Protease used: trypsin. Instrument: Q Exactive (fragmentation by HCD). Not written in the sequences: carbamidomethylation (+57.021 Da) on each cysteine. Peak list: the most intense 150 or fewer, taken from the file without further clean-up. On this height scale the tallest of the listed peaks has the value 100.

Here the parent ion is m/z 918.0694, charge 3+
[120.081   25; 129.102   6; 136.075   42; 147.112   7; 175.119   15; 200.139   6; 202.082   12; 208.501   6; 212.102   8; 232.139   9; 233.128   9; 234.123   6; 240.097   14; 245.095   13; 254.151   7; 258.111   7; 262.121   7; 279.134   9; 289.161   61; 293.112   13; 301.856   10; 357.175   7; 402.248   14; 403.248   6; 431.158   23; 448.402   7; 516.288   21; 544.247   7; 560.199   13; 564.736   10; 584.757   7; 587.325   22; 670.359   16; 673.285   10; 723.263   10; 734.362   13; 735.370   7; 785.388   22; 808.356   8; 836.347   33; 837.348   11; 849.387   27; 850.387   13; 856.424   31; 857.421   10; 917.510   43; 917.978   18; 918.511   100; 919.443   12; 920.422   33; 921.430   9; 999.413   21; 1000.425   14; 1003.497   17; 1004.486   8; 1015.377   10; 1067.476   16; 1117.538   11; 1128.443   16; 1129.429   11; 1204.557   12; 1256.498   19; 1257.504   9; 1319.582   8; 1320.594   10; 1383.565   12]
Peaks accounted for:
  175.119 y1 +R
  232.139 y2 +G
  289.161 y3 +G
  402.248 y4 +I
  516.288 y5 +N
  587.325 y6 +A
  734.362 y7 +M[Oxidation]
  849.387 y8 +D
  920.422 y9 +A
  1067.476 y10 +F
  544.247 b5
  673.285 b6 +E
  836.347 b7 +Y
  999.413 b8 +Y
  1128.443 b9 +E
  1256.498 b10 +Q
  670.359 y7-CH4SO
  785.388 y8-CH4SO
  856.424 y9-CH4SO
  1003.497 y10-CH4SO
  1117.538 y11-CH4SO
  808.356 a7
  202.082 internal SN
  293.112 internal EY
  357.175 internal QLD
  431.158 internal PMSD
  560.199 internal PMSDE
  723.263 internal PMSDEY
  120.081 immonium F
  136.075 immonium Y
  403.248 y4 isotope
  735.370 y7 isotope
  837.348 b7 isotope
  850.387 y8 isotope
  857.421 y9-CH4SO isotope
  921.430 y9 isotope
  1000.425 b8 isotope
  1257.504 b10 isotope
First choice: LPMSDEYYEQLDSNFADM[Oxidation]ANIGGR (prob. 0.99)
Error: +2.6 ppm
Intensity explained: 63%
Order not shown by the fragments: L1-D5, L11-N14